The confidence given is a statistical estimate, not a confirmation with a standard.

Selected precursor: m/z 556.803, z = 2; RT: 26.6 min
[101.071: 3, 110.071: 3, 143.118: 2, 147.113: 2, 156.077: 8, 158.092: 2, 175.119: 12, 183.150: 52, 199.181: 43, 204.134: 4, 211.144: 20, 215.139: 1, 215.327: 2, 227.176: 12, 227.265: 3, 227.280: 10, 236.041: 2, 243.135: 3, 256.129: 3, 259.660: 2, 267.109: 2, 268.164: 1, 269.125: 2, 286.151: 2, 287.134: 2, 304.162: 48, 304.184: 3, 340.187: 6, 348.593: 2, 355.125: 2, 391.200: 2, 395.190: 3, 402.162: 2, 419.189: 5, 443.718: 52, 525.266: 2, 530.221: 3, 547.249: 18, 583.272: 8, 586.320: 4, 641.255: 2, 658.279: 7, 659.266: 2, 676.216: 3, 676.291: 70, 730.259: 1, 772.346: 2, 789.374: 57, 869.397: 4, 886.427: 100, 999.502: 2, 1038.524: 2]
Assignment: LLPLEQDER
Confidence in the match: almost certain
Modified residues: none
Molecular formula: C48H81N13O17
Bond coverage: 7 of 8
Precursor neutral mass: 1111.591 Da
Cleavage: one end was not made by the enzyme
Residues whose order the peaks leave open: none
Annotated peaks: 886.427 y7 | 676.291 y5 | 789.374 y6 | 183.150 internal LP-CO | 443.718 y7++ | 304.162 y2 | 199.181 a2 | 211.144 internal LP | 547.249 y4 | 227.176 b2 | 175.119 y1 | 583.272 internal PLEQD | 658.279 y5-H2O | 340.187 internal PLE | 419.189 y3 | 869.397 y7-NH3 | 530.221 y4-NH3 | 101.071 Imm-Q | 243.135 internal LE | 395.190 y6++ | 286.151 y2-H2O | 659.266 y5-NH3 | 772.346 y6-NH3 | 287.134 y2-NH3 | 402.162 y3-NH3 | 158.092 y1-NH3 | 215.139 internal LE-CO

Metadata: The proteins underwent trypsin digestion. The peptide ions were fragmented by HCD.